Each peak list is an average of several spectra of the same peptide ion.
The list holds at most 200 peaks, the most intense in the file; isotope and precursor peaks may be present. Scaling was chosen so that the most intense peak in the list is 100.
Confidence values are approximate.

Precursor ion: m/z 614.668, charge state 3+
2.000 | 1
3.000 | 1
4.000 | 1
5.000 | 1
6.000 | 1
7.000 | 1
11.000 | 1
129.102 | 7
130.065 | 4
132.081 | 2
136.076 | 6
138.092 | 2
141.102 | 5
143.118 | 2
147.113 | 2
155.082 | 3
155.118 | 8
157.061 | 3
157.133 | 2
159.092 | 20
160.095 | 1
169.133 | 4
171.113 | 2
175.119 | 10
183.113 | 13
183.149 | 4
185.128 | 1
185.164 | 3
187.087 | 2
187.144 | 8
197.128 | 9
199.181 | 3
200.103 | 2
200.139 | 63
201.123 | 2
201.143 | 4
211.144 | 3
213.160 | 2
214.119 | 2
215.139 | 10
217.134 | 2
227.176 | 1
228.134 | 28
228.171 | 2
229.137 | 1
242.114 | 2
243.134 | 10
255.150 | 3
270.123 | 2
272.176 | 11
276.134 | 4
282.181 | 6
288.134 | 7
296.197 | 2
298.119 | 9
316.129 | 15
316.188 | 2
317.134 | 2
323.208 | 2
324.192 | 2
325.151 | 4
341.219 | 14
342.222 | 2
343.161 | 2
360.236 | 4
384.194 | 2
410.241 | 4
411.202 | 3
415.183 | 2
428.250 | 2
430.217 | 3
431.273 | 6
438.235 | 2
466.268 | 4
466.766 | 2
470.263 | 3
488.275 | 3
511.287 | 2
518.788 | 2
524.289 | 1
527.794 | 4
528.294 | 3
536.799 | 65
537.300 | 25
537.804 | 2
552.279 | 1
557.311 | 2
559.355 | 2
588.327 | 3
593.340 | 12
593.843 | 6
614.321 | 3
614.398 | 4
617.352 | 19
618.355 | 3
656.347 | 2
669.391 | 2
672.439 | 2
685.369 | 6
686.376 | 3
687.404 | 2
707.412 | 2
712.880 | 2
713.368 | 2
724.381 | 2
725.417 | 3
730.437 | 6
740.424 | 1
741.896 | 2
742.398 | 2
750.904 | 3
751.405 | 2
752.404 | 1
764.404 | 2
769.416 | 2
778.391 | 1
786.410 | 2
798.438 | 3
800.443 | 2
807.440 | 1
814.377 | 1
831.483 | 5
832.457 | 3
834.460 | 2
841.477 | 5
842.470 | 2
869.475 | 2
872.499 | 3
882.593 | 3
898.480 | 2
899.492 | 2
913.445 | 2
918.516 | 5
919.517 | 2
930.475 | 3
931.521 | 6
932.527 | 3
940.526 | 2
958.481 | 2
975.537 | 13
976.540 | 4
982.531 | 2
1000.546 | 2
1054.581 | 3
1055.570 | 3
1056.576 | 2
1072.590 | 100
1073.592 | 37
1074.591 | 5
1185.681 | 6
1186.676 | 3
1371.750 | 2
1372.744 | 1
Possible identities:
1. N(deam)LIEWLPGSTIWAGKR: secure, 99%
Molecular formula: C86H132N22O23
Intensity explained: 58%
Backbone bonds with an ion: 13 of 15
Protein match: Maltoporin (lamB, P02943)
Taxon: Escherichia coli
Annotated peaks: int PG 155.082 | imm W 159.092 | imm W isotope 160.095 | y1+ 175.119 | int LP-CO 183.149 | int TI-CO 187.144 | int TI-H2O 197.128 | int LI-CO 199.181 | a2+ 201.123 | int LP 211.144 | int TI 215.139 | int LI 227.176 | int PGS 242.114 | int IE 243.134 | int EW-CO 288.134 | int EW-H2O 298.119 | int EW 316.129 | int EW isotope 317.134 | b3-H2O+ 324.192 | y3-H2O+ 342.222 | int PGST 343.161 | y3+ 360.236 | y4+ 431.273 | y9++ 488.275 | y10-H2O++ 527.794 | y10-H2O++ isotope 528.294 | y10++ 536.799 | y10++ isotope 537.300 | y10++ 2nd isotope 537.804 | y11++ 593.340 | y11++ isotope 593.843 | y5+ 617.352 | y5+ isotope 618.355 | y6+ 730.437 | y13-H2O++ 741.896 | y13-H2O++ isotope 742.398 | y13++ 750.904 | y13++ isotope 751.405 | y14-H2O++ 798.438 | y14++ 807.440 | y7+ 831.483 | y8+ 918.516 | y8+ isotope 919.517 | y9+ 975.537 | y9+ isotope 976.540 | y10-H2O+ 1054.581 | y10-NH3+ 1055.570 | y10-NH3+ isotope 1056.576 | y10+ 1072.590 | y10+ isotope 1073.592 | y10+ 2nd isotope 1074.591 | y11+ 1185.681 | y11+ isotope 1186.676 | y12+ 1371.750 | y12+ isotope 1372.744

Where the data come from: The sample was sourced from Escherichia coli. Fragmentation method: HCD.